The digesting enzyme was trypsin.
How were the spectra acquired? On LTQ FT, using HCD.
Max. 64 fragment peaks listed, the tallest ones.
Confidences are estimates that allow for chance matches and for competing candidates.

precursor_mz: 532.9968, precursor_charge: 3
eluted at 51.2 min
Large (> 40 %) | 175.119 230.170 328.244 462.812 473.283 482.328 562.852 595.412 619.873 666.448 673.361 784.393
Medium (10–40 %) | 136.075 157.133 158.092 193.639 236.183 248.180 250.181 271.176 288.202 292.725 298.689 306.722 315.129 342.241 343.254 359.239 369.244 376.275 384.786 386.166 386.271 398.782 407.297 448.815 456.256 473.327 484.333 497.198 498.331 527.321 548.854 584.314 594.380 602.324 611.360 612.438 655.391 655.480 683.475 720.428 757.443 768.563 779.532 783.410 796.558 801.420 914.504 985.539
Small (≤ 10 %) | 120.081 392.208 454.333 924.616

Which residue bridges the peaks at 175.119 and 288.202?
A gap of 113.083 fits leucine or isoleucine (L/I), residue mass 113.084.

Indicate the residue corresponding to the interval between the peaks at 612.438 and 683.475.
The observed gap, 71.037, agrees with the residue mass of alanine (A), 71.037.

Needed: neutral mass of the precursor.
The value is 1595.969 Da, the product of (m/z − 1.00728) and 3.

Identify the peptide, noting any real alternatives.
(tmt)-RLLALQAENALR
Chance of being right: 0.99
Runners-up: n/a

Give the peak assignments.
175.12 [y1] | 673.36 [y6] | 666.45 [b4-17] | 462.81 [b6^2] | 619.87 [b9^2] | 562.85 [b8^2] | 595.41 [b3-17] | 473.28 [y4] | 482.33 [b2-17] | 230.17 [cleaved tag] | 784.39 [y7-17] | 801.42 [y7] | 602.32 [y5] | 498.33 [b7^2] | 158.09 [y1-17] | 683.48 [b4] | 342.24 [b4^2] | 193.64 [b1^2] | 796.56 [b5] | 655.39 [b10^2] | 398.78 [b5^2] | 768.56 [a5] | 271.18 [y2-17] | 779.53 [b5-17] | 359.24 [y3] | 306.72 [b3^2] | 612.44 [b3] | 456.26 [y4-17] | 315.13 [int. AEN] | 655.48 [a4] | 611.36 [b9-17^2] | 527.32 [precursor-17^3] | 914.50 [y8] | 288.20 [y2] | 250.18 [b2^2] | 985.54 [y9] | 386.27 [b1] | 386.17 [int. AENA] | 783.41 [y7-18] | 584.31 [y5-18] | 924.62 [b6] | 392.21 [y7-18^2]

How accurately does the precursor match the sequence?
Taking 532.9964 as the calculated m/z, the error equals +0.7 ppm.

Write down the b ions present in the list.
b1, b2, b3, b4, b5, b6, b7, b8, b9 and b10.

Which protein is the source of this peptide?
Hemocyanin type 1 (A0A7R6RYX0), residues 923 to 934.

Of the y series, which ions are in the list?
y1, y2, y3, y4, y5, y6, y7, y8 and y9.